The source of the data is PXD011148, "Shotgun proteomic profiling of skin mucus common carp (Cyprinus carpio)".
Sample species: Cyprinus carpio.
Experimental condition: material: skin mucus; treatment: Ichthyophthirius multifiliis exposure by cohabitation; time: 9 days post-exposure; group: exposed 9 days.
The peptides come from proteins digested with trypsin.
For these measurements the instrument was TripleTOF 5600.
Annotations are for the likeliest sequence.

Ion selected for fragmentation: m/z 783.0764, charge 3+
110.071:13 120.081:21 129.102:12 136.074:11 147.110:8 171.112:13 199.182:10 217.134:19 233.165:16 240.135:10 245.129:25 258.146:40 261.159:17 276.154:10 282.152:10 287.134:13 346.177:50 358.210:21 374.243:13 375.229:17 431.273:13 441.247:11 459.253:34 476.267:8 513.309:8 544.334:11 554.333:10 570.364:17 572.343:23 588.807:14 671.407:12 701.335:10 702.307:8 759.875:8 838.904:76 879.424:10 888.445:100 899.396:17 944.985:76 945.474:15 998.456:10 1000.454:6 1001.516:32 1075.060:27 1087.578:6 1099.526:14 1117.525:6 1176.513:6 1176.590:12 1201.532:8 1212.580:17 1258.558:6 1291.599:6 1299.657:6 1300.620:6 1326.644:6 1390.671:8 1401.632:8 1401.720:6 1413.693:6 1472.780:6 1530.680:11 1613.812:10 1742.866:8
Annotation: y2 +EK (276.154); y3 +V (375.229); y4 +T (476.267); y10 (1176.590); y10++ (588.807); y11 +D (1291.599); y12 +V (1390.671); y13++ +Q (759.875); y15++ +GT (838.904); y16++ +V (888.445); y17++ +L (944.985); y18++ +L (1001.516); y19++ +F (1075.060); b3 +TPF (346.177); b4 +L (459.253); b5 +L (572.343); b6 +V (671.407); y1-H2O (129.102); y2-H2O (258.146); y16-H2O++ (879.424); b4-H2O (441.247); b5-H2O (554.333); a2 (171.112); internal PF-CO (217.134); internal FL-CO (233.165); internal PF (245.129); internal FL (261.159); internal GTQ (287.134); internal PFL (358.210); internal FLL (374.243); internal PFLLV (570.364); imm. F (120.081)
Peptide call: TPFLLVGTQVDLRDDSNTVEK
ID confidence: very high
Modifications: none; Formula: C102H167N27O36; Calculated mass: 2346.2067 Da; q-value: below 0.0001; Stretches of unproven order: T1-P2, G7-T8, L12-N17, E20-K21